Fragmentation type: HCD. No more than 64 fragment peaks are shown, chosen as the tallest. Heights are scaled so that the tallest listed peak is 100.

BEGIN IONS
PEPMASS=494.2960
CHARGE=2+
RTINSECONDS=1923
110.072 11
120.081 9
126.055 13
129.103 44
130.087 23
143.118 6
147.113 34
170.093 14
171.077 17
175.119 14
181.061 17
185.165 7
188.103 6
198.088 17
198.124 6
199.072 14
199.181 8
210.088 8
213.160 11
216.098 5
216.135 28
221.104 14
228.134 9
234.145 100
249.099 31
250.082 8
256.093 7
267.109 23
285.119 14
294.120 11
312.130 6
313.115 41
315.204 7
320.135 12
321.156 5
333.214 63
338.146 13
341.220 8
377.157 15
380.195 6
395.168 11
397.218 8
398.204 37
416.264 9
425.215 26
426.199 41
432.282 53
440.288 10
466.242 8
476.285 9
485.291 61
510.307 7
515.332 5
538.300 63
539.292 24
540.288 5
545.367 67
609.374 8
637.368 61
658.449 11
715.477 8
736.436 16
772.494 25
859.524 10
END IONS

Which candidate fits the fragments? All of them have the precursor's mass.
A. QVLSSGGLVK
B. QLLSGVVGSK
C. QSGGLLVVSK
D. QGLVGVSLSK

C fits best.

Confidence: 0.99
Matched peaks: 234.145 [y2], 545.367 [y5], 333.214 [y3], 538.300 [b6-H2O], 637.368 [b7-H2O], 485.291 [prec-H2O^2], 432.282 [y4], 129.103 [y1-H2O], 426.199 [b5-NH3], 313.115 [b4-NH3], 147.113 [y1], 216.135 [y2-H2O], 425.215 [b5-H2O], 772.494 [y8], 130.087 [y1-NH3], 198.088 [b2-H2O], 736.436 [b8-H2O], 199.072 [b2-NH3], 658.449 [y6], 213.160 [int LV], 859.524 [y9], 228.134 [int GGL], 341.220 [int GGLL], 715.477 [y7], 256.093 [b3-NH3], 315.204 [y3-H2O], 185.165 [int LV-CO], 312.130 [b4-H2O], 188.103 [a2], 216.098 [b2]